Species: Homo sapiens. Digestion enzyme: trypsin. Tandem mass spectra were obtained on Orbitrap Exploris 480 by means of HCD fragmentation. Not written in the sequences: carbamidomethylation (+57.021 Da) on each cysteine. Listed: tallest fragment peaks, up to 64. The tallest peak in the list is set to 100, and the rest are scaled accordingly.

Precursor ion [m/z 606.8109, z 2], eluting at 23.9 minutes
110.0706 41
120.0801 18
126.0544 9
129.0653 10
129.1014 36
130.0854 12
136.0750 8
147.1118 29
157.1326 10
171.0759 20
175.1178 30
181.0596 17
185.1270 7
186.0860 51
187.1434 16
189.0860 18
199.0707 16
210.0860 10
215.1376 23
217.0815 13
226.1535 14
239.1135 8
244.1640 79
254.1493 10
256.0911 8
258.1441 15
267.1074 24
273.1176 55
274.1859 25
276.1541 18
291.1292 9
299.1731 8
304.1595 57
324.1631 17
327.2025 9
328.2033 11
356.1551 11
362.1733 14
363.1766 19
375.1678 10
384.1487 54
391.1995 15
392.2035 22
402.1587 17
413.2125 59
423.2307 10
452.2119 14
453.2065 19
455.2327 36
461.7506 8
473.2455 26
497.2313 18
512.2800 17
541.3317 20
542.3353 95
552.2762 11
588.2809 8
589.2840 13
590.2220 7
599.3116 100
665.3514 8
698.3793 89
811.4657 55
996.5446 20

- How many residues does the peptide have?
  Residue count: 11.

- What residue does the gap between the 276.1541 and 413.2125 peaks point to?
  The observed gap, 137.0584, agrees with the residue mass of histidine (H), 137.0589.

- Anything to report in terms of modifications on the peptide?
  No modification to report.

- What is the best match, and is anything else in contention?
  ESGQLVSVHEK
Est. probability: 99%

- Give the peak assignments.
  - 599.3116: y5
- 698.3793: y6
- 413.2125: y3
- 273.1176: int(SGQ)
- 811.4657: y7
- 384.1487: b4-H2O
- 110.0706: imm(H)
- 129.1014: y1-H2O
- 147.1118: y1
- 996.5446: y9
- 453.2065: int(SVHE)
- 276.1541: y2
- 189.0860: a2
- 497.2313: b5-H2O
- 512.2800: y4
- 324.1631: int(SVH)
- 402.1587: b4
- 199.0707: b2-H2O
- 258.1441: y2-H2O
- 217.0815: b2
- 130.0854: y1-NH3
- 423.2307: int(VSVH)
- 461.7506: y8-NH3^2
- 256.0911: b3-H2O

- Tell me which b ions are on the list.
  b2 and b4.

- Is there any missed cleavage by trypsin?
  Zero.